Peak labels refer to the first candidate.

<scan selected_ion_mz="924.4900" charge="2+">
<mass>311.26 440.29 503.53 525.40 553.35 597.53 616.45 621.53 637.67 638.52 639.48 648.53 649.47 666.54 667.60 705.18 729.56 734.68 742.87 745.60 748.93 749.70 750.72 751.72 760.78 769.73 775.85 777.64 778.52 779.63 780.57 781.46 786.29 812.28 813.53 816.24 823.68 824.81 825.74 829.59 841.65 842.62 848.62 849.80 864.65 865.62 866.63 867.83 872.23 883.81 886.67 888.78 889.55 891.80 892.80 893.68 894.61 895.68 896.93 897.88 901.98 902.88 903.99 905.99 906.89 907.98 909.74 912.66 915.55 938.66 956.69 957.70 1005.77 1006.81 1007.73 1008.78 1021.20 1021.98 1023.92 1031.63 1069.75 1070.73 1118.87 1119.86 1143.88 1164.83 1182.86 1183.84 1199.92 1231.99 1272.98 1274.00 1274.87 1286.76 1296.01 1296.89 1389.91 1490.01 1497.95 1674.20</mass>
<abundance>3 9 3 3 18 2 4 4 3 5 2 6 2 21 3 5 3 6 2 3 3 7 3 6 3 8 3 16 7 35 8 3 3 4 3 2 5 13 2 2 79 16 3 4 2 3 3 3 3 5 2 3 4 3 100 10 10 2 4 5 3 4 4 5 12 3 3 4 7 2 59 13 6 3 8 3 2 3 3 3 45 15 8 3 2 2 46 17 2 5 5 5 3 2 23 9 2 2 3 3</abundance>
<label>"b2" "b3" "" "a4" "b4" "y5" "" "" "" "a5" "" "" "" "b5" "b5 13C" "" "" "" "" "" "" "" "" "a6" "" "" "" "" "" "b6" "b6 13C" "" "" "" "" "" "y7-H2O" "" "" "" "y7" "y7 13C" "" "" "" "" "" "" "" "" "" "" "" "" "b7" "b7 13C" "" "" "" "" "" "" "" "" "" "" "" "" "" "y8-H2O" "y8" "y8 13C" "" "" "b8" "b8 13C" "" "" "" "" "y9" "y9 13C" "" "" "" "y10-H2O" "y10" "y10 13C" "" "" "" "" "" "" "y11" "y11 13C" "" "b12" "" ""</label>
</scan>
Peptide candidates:
1) YFEIILIDPM[+15.9949]HTAIR, secure, 99%
Modified residues: oxidation on M10; Formula: C86H134N20O23S; Calculated monoisotopic mass: 1846.9651 Da; Cleavages seen: 9 of 14; Precursor neutral mass: 1846.965 Da; Order not fixed by the main ion series: Y1-F2, P9-M10, H11-T12, A13-R15

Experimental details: Sample from Selaginella moellendorffii. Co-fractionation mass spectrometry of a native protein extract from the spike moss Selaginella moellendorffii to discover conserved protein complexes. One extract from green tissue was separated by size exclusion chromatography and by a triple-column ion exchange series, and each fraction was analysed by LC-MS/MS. Recorded for this sample: run type: fraction series; material: green tissue; extract: native protein extract, size exclusion chromatography; fraction: SEC fraction 05. The digesting enzyme was trypsin. Instrument of acquisition: Orbitrap Fusion Lumos. MS2 resolution: low (0.5 m/z tolerance).